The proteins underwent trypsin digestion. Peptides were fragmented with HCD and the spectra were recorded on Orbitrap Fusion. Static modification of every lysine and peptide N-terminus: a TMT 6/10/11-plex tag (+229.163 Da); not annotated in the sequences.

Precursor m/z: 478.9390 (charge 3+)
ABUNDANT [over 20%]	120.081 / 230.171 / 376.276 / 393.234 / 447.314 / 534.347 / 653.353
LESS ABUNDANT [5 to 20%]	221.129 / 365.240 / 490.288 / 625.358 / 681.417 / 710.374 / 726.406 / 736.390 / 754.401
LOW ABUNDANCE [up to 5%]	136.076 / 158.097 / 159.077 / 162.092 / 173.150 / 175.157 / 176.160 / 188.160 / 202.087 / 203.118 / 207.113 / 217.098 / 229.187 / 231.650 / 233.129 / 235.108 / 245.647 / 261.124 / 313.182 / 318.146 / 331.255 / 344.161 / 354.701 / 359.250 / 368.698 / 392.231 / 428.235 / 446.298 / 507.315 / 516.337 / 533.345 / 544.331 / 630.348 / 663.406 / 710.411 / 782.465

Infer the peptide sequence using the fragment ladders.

For precursor m/z 478.9390 and charge 3+: neutral mass 1433.795 Da.

y series, read from the C-terminus, beginning at water plus a proton (19.018):
y1 376.276: +357.258 = K(+229.16)
y2 447.314: +71.038 = A
y3 534.347: +87.033 = S
y4 681.417: +147.070 = F
y5 782.465: +101.048 = T
From the last y ion to the whole peptide (MH+): 652.34 = residues left unassigned

Beginning at a proton (1.007), read the b ions from the N-terminus:
b1 393.234: +392.227 = Y with the terminal +229.16
b2 490.288: +97.054 = P
b3 653.353: +163.065 = Y
b4 754.401: +101.048 = T

YPYTFSAK is the matched peptide, and its calculated mass is 1433.796 Da.

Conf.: 99%
What each peak is: [(120.081, "immonium F"), (136.076, "immonium Y"), (159.077, "internal SA"), (207.113, "internal FS-CO"), (217.098, "internal FS-H2O"), (230.171, "whole tag"), (233.129, "internal PY-CO"), (235.108, "internal FS"), (261.124, "internal PY"), (359.250, "y1-NH3"), (365.240, "a1"), (376.276, "y1"), (393.234, "b1"), (447.314, "y2"), (490.288, "b2"), (516.337, "y3-H2O"), (534.347, "y3"), (625.358, "a3"), (653.353, "b3"), (663.406, "y4-H2O"), (681.417, "y4"), (726.406, "a4"), (736.390, "b4-H2O"), (754.401, "b4"), (782.465, "y5")]